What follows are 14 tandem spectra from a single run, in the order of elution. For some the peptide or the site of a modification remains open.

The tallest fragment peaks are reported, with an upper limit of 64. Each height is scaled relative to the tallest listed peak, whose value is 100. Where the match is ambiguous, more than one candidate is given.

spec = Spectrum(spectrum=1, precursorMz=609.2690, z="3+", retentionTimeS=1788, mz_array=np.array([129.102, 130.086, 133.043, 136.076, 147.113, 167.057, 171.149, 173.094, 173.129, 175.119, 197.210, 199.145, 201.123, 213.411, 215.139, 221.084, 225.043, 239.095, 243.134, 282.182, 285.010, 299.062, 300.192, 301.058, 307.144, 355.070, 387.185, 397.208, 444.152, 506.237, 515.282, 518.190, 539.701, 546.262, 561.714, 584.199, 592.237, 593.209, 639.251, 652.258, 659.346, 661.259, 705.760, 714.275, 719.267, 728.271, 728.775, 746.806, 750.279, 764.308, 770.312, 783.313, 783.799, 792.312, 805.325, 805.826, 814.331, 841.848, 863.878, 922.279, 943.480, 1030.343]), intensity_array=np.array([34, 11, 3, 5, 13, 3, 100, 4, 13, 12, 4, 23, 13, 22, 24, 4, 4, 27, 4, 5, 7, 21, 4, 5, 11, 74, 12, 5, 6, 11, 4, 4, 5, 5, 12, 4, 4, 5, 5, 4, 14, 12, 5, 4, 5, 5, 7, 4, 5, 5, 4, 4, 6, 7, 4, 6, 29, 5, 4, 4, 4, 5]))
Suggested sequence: VVTVIEHTQC[+57.0215]DAQC[+57.0215]K plus a calcium ion in place of two protons (+37.947 Da), site not determined (0.90)
Assignments:
147.11,y1
307.14,y2
506.24,y4
593.21,y9 2+
714.28,y11 2+
814.33,y13 2+
199.15,b2
300.19,b3
129.10,y1-H2O
130.09,y1-NH3
1030.34,y8-H2O
584.20,y9-H2O 2+
705.76,y11-NH3 2+
805.33,y13-H2O 2+
805.83,y13-NH3 2+
282.18,b3-H2O
171.15,a2
133.04,imm(C(cam))

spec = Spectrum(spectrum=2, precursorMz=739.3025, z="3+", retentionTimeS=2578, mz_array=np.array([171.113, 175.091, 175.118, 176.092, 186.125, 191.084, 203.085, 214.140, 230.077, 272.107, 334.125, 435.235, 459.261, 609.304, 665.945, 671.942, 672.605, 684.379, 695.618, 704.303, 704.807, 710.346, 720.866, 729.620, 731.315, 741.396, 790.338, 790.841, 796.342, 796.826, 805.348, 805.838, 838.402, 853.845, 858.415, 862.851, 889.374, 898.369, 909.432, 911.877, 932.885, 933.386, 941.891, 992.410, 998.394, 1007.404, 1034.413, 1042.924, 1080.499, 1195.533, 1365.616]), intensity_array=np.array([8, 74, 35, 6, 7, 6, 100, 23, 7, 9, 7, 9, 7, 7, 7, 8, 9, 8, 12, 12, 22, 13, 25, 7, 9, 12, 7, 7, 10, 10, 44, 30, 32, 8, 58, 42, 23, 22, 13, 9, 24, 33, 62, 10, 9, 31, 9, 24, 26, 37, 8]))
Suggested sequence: no reliable match

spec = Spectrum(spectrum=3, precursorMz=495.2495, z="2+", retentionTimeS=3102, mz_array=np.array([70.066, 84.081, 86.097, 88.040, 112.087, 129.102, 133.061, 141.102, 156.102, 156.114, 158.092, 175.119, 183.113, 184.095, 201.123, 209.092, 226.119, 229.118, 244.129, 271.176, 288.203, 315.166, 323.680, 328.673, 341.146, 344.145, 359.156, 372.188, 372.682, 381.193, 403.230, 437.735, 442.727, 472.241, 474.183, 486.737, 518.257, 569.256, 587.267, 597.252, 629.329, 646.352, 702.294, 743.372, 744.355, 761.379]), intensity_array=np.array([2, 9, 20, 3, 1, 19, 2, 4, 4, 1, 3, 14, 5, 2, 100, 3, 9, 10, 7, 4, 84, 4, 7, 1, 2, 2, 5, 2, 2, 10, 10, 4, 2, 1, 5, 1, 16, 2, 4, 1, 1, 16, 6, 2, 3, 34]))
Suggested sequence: DIDKDDLR (0.99)
Molecular formula: C40H68N12O17
Assignments:
175.12,y1
288.20,y2
403.23,y3
518.26,y4
646.35,y5
323.68,y5 2+
761.38,y6
381.19,y6 2+
437.74,y7 2+
229.12,b2
344.15,b3
472.24,b4
587.27,b5
702.29,b6
158.09,y1-NH3
271.18,y2-NH3
629.33,y5-NH3
315.17,y5-NH3 2+
743.37,y6-H2O
744.36,y6-NH3
372.19,y6-H2O 2+
372.68,y6-NH3 2+
569.26,b5-H2O
88.04,a1
201.12,a2
486.74,parent-NH3 2+
244.13,int. DK
359.16,int. DKD
474.18,int. DKDD
84.08,imm(K-NH3)
86.10,imm(L/I)
112.09,imm(R-NH3)

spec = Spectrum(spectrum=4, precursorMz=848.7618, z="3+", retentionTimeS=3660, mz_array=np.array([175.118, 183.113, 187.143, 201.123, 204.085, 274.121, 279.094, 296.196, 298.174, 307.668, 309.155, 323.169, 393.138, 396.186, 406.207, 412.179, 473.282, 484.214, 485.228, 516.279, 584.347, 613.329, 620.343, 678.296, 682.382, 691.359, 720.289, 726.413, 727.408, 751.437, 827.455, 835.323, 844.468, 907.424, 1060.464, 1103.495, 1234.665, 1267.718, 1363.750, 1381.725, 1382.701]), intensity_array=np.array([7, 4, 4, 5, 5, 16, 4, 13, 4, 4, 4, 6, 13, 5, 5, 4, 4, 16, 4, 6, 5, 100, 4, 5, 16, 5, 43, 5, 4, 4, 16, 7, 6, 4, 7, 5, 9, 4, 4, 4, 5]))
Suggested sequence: LC[+57.0215]YGTTPGQNSPPQTLTLPPNSAK via the M+2 peak (0.90)
Molecular formula: C110H176N30O37S
Assignments:
516.28,y5
613.33,y6
726.41,y7
827.46,y8
1363.75,y13
682.38,y13 2+
274.12,b2
201.12,y2-NH3
678.30,b6-H2O
309.16,int. PPN
323.17,int. PPQ
396.19,int. NSPP
484.21,int. PGQNS

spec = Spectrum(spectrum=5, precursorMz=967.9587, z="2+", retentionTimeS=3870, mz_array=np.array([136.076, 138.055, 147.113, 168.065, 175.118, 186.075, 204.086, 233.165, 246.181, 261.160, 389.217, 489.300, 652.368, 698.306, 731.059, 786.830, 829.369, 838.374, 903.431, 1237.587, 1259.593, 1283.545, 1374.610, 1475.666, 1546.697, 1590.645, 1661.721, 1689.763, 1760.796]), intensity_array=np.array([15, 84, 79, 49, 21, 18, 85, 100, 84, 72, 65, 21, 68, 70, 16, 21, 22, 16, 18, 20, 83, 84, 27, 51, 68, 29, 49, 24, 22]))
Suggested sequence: IFQATDGGIENDYGSVVK with a sodium ion in place of a proton (+21.982 Da) (unlocalised) (0.90)
Assignments:
147.11,y1
246.18,y2
489.30,y5
652.37,y6
903.43,y8
1259.59,y12
1374.61,y13
1475.67,y14
1546.70,y15
261.16,b2
389.22,b3
1283.55,b12
1590.65,b15
1689.76,b16
829.37,y16-NH3 2+
233.17,a2
136.08,imm(Y)

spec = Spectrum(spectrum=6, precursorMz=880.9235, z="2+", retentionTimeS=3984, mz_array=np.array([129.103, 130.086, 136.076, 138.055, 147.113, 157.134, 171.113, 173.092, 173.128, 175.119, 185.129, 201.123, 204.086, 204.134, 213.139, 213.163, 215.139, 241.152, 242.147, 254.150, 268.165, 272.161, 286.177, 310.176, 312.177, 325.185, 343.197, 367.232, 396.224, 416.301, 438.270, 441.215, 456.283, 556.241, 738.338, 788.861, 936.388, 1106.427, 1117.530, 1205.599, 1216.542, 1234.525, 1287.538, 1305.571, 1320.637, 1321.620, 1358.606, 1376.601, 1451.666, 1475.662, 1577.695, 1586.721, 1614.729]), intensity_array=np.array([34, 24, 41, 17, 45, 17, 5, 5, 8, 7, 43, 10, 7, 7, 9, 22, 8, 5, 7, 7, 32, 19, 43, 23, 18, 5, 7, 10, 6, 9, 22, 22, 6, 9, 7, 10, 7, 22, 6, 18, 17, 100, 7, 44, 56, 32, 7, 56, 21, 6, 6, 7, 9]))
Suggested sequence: LATVAAPELTTDDMYK with a sodium ion in place of a proton (+21.982 Da) (unlocalised) (0.90)
Assignments:
147.11,y1
310.18,y2
441.22,y3
556.24,y4
1234.53,y10
1305.57,y11
1376.60,y12
1475.66,y13
738.34,y13 2+
788.86,y14 2+
185.13,b2
286.18,b3
456.28,b5
1205.60,b12
1320.64,b13
1451.67,b14
1614.73,b15
129.10,y1-H2O
130.09,y1-NH3
1287.54,y11-H2O
268.17,b3-H2O
367.23,b4-H2O
438.27,b5-H2O
157.13,a2
171.11,int. VA
173.09,int. AT
173.13,int. TV-CO
201.12,int. TV
215.14,int. LT
242.15,int. VAA
254.15,int. ATV-H2O
272.16,int. ATV
343.20,int. ATVA
136.08,imm(Y)

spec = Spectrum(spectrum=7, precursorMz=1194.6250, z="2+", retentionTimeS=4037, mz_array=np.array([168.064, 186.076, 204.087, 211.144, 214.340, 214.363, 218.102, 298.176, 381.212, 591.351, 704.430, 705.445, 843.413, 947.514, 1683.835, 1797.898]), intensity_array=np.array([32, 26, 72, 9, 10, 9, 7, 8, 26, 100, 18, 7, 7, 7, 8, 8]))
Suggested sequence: LVC[+57.0215]QDNLNNKQIQDIPLSFK via the M+1 peak (0.90)
Molecular formula: C104H171N29O33S
Assignments:
381.21,y3
591.35,y5
704.43,y6
947.51,y8
843.41,b7
1683.84,b14
211.14,int. IP
298.18,int. PLS

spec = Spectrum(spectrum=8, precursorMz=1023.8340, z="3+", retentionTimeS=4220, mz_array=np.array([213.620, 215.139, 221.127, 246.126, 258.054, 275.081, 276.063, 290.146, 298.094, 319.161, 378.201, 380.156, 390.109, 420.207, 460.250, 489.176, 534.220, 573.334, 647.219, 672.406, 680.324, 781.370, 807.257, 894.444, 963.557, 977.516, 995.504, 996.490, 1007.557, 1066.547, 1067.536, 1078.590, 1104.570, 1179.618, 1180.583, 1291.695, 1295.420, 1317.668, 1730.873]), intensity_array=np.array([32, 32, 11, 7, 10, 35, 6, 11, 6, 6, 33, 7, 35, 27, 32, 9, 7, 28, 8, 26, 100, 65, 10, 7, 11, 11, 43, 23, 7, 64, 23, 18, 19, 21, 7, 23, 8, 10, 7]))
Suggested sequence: TLYINM[+15.9949]KDPTTAYSNC[+57.0215]IATITPYTGDK via the M+1 peak (0.80)
Assignments:
319.16,y3
420.21,y4
680.32,y6
781.37,y7
894.44,y8
1066.55,y10
1179.62,y11
215.14,b2
378.20,b3
275.08,int. NC[+57.0215]
534.22,int. PYTGD

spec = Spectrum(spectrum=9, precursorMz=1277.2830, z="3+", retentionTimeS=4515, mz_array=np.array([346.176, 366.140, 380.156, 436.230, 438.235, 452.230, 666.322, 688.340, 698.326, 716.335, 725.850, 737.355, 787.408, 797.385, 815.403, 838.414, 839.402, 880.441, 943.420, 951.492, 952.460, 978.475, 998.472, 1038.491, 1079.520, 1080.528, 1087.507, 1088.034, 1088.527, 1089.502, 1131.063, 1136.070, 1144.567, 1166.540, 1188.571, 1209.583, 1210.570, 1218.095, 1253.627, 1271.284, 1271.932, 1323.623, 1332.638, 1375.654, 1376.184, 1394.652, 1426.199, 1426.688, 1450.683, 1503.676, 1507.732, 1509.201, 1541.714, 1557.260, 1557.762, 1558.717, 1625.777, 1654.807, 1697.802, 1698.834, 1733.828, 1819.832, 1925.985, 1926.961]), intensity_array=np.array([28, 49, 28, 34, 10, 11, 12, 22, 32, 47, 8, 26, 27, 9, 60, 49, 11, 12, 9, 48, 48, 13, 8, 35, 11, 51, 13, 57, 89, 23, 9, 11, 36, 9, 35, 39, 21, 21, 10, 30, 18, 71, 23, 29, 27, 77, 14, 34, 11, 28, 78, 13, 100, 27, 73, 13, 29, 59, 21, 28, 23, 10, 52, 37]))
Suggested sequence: YSIAGSHVYTSGARPSGPDTAVIFANEELTATEFGGR via the M+1 peak (0.90)
Molecular formula: C168H254N46O57
Assignments:
436.23,y4
666.32,y6
737.36,y7
838.41,y8
951.49,y9
1080.53,y10
1209.58,y11
1323.62,y12
1394.65,y13
1541.71,y14
1654.81,y15
1925.99,y18
1375.65,y27 2+
1426.20,y28 2+
1507.73,y29 2+
1557.26,y30 2+
1625.78,y31 2+
1697.80,y33 2+
716.34,b7
815.40,b8
978.48,b9
1079.52,b10
1166.54,b11
1450.68,b14
725.85,b14 2+
952.46,b19 2+
1038.49,b21 2+
1088.03,b22 2+
1144.57,b23 2+
1218.10,b24 2+
1253.63,b25 2+
1089.50,y21-NH3 2+
346.18,b3-H2O
698.33,b7-H2O
797.39,b8-H2O
1136.07,b23-NH3 2+
688.34,a7
787.41,a8
1271.28,parent-NH3 3+
1088.53,b22 2+ iso1
1557.76,y30 2+ iso1

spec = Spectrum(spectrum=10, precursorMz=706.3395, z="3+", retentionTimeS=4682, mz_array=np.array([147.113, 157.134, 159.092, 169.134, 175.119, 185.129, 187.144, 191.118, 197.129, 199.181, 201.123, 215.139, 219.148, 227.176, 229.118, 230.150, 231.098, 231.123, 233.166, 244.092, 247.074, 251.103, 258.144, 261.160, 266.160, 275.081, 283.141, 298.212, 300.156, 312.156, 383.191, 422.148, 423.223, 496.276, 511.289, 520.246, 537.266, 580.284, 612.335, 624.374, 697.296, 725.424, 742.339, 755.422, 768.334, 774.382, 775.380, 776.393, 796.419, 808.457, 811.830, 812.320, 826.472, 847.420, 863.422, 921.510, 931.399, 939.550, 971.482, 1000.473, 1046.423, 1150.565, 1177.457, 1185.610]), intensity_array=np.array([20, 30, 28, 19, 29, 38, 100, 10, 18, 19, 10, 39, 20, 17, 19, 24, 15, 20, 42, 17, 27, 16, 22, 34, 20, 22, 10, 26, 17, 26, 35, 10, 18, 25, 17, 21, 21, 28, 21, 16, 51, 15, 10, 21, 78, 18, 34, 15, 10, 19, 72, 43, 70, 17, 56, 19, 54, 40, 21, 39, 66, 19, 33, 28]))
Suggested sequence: TLTKPVDALMDYAC[+57.0215]NFEK via the M+1 peak (0.99)
Molecular formula: C93H146N22O30S2
Assignments:
147.11,y1
423.22,y3
537.27,y4
697.30,y5
768.33,y6
931.40,y7
1046.42,y8
1177.46,y9
215.14,b2
755.42,b7
826.47,b8
939.55,b9
1185.61,b11
258.14,y2-H2O
197.13,b2-H2O
808.46,b8-H2O
187.14,a2
300.16,int. DAL
312.16,int. PVD
383.19,int. PVDA
422.15,int. C[+57.0215]NF
496.28,int. PVDAL

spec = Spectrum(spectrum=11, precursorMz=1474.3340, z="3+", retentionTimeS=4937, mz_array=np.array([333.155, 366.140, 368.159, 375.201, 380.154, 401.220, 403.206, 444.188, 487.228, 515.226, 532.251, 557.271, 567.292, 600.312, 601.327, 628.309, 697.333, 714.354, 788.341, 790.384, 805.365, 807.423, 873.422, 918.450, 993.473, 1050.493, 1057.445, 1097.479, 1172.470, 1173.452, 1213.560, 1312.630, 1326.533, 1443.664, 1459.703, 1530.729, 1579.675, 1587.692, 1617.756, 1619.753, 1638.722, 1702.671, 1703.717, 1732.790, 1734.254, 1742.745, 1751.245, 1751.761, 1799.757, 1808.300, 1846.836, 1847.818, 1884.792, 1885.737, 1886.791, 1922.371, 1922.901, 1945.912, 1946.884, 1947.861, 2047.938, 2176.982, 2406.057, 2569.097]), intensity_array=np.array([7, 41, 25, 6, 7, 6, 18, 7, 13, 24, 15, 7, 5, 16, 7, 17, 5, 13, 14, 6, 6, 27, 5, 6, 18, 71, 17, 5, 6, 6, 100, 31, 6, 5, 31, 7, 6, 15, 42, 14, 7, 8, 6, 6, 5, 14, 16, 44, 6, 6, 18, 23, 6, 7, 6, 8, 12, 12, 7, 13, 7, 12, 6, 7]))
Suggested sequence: GAAANFLC[+57.0215]LPETPEWGHYNDETVN[+0.9840]DSAFVYGGEYQLNNR via the M+1 peak (0.80) or GAAANFLC[+57.0215]LPETPEWGHYN[+0.9840]DETVNDSAFVYGGEYQLNNR via the M+1 peak (0.10)
Assignments, assuming the first:
403.21,y3
993.47,y8
1050.49,y9
1213.56,y10
1312.63,y11
1459.70,y12
1530.73,y13
1617.76,y14
1732.79,y15
1847.82,y16
1946.88,y17
2047.94,y18
2176.98,y19
2406.06,y21
2569.10,y22
1638.72,y28 2+
1751.76,y30 2+
1808.30,y31 2+
532.25,b6
805.37,b8
918.45,b9
1742.75,b32 2+
790.38,y6-NH3
1579.68,y27-NH3 2+
368.16,b5-NH3
515.23,b6-NH3
628.31,b7-NH3
788.34,b8-NH3
1734.25,b32-NH3 2+
333.16,int. ANF
375.20,int. NFL

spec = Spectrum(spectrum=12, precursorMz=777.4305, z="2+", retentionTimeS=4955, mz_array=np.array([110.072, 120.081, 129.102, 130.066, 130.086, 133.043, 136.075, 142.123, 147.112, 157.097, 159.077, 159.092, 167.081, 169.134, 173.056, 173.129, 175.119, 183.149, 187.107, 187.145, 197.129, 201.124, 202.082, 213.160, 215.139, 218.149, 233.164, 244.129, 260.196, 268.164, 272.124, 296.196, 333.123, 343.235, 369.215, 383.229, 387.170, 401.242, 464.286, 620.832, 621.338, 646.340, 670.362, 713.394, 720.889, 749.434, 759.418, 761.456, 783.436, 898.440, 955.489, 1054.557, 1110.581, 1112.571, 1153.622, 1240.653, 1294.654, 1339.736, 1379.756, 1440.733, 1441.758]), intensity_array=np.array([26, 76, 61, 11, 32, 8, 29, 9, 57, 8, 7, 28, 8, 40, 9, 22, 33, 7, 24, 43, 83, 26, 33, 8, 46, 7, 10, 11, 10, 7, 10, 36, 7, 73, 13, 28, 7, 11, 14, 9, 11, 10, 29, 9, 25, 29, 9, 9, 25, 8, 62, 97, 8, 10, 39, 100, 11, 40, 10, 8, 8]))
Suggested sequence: ITVSVVGDLFGPSLK + a sodium ion in place of a proton (+21.982 Da) (site open) (0.90)
Assignments:
147.11,y1
260.20,y2
761.46,y7
955.49,y9
1054.56,y10
1153.62,y11
1240.65,y12
620.83,y12 2+
1339.74,y13
670.36,y13 2+
720.89,y14 2+
215.14,b2
401.24,b4
1110.58,b11
1294.65,b13
129.10,y1-H2O
130.09,y1-NH3
197.13,b2-H2O
296.20,b3-H2O
383.23,b4-H2O
187.15,a2
157.10,int. VG
173.13,int. TV-CO
187.11,int. VS
201.12,int. TV
120.08,imm(F)
621.34,y12 2+ iso1

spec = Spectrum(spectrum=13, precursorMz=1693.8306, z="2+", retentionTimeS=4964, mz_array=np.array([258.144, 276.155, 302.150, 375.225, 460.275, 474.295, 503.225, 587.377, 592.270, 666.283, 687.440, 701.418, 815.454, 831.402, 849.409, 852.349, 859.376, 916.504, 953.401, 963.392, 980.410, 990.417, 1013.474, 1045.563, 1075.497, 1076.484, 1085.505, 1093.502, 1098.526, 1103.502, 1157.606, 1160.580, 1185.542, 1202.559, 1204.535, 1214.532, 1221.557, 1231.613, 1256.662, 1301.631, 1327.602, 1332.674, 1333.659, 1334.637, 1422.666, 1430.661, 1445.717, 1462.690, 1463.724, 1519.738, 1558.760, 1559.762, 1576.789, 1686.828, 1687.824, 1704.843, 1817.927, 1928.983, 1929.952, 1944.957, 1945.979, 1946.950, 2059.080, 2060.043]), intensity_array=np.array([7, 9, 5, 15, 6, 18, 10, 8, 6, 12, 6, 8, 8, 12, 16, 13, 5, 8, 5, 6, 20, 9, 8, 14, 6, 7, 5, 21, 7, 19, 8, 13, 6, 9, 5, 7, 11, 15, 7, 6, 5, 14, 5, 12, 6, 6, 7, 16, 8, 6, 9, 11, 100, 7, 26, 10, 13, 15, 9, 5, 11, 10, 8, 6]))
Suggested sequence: VFTPGFSNYGEQIQLQPFTADETNNIVVEK via the M+1 peak (0.98)
Molecular formula: C153H229N37O50
Assignments:
276.16,y2
375.23,y3
474.30,y4
587.38,y5
701.42,y6
815.45,y7
916.50,y8
1045.56,y9
1160.58,y10
1231.61,y11
1332.67,y12
1576.79,y14
1704.84,y15
1817.93,y16
1945.98,y17
2059.08,y18
1519.74,y27 2+
1013.47,b9
1327.60,b12
258.14,y2-H2O
1462.69,y13-NH3
1558.76,y14-H2O
1559.76,y14-NH3
1686.83,y15-H2O
1687.82,y15-NH3
1928.98,y17-NH3
1422.67,b13-H2O
302.15,int. PGF
503.23,int. PGFSN

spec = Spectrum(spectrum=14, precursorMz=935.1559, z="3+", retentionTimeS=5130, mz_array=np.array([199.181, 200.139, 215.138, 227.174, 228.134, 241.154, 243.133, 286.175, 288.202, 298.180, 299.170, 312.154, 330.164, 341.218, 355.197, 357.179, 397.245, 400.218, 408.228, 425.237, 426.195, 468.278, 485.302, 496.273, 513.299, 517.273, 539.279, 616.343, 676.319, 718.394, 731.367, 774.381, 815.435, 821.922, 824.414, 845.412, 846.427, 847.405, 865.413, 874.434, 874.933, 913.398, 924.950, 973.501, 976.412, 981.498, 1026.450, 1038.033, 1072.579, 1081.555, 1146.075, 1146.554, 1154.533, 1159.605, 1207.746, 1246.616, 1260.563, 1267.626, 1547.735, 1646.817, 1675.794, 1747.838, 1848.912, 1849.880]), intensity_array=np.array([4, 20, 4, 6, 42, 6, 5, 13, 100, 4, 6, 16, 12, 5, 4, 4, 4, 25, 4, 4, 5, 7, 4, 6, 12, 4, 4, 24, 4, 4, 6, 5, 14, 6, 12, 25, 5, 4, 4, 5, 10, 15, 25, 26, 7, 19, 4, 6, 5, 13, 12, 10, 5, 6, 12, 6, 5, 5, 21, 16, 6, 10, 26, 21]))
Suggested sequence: TALNIESLITTVN[-17.0265]GFSSVKNDVNDIR (0.70)
Assignments:
288.20,y2
517.27,y4
616.34,y5
731.37,y6
845.41,y7
973.50,y8
1072.58,y9
1159.61,y10
1246.62,y11
1547.74,y14
774.38,y14 2+
1646.82,y15
1747.84,y16
874.43,y16 2+
1848.91,y17
924.95,y17 2+
981.50,y18 2+
1038.03,y19 2+
1081.56,y20 2+
1146.08,y21 2+
286.18,b3
400.22,b4
513.30,b5
357.18,y6-H2O 2+
865.41,y16-H2O 2+
496.27,b5-NH3
199.18,int. LI-CO
200.14,int. LN-CO
215.14,int. IT
227.17,int. LI
228.13,int. LN
243.13,int. IE
299.17,int. ALN
312.15,int. IES-H2O
330.16,int. IES
341.22,int. LNI
874.93,y16 2+ iso1

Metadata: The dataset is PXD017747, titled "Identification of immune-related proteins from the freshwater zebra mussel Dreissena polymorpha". Taxon: Dreissena polymorpha. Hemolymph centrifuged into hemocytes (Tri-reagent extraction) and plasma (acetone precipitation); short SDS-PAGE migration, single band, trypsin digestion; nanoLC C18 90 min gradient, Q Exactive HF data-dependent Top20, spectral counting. The proteins had been digested by trypsin. Acquired on Q Exactive HF.